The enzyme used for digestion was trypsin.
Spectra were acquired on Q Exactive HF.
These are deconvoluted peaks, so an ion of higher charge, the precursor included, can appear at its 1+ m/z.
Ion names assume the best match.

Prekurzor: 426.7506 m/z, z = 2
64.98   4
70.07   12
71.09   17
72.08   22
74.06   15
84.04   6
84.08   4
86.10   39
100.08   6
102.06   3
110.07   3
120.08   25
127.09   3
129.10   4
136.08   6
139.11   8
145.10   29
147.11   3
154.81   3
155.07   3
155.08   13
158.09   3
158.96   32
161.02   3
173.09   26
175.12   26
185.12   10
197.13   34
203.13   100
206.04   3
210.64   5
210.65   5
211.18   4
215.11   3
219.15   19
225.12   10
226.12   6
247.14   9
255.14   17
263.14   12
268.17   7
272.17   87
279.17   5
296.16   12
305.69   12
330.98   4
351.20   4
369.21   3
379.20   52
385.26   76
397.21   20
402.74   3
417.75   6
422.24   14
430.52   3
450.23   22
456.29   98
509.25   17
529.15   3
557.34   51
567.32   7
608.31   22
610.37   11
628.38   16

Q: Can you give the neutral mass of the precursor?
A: (m/z − 1.00728) × 2 = 851.487 Da.

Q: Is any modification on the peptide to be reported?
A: Yes. The peptide carries the following: cyclisation to pyroglutamate on the N-terminus.

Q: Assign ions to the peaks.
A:
mz,ion
175.12,y1
272.17,y2
385.26,y3
456.29,y4
557.34,y5
279.17,y5(2+)
628.38,y6
225.12,b2
296.16,b3
397.21,b4
158.09,y1-NH3
255.14,y2-NH3
610.37,y6-H2O
305.69,y6-H2O(2+)
379.20,b4-H2O
450.23,b5-H2O
84.04,a1
197.13,a2
268.17,a3
369.21,a4
417.75,precursor-H2O(2+)
145.10,AT-CO internal
155.08,AT-H2O internal
173.09,AT internal
70.07,imm. P
74.06,imm. T
86.10,imm. L/I

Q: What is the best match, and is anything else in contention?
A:
  (-17.03)-QLATALPR [0.99]

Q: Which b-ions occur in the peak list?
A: b2, b3 and b4.

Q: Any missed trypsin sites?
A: Missed cleavages: none.

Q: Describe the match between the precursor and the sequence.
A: Calculation gives m/z 426.7505, hence an error of +0.2 ppm.

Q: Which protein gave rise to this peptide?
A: Copper resistance protein CopC/CopD (NVIE_014300, A0A060HK45), residues 344 to 351.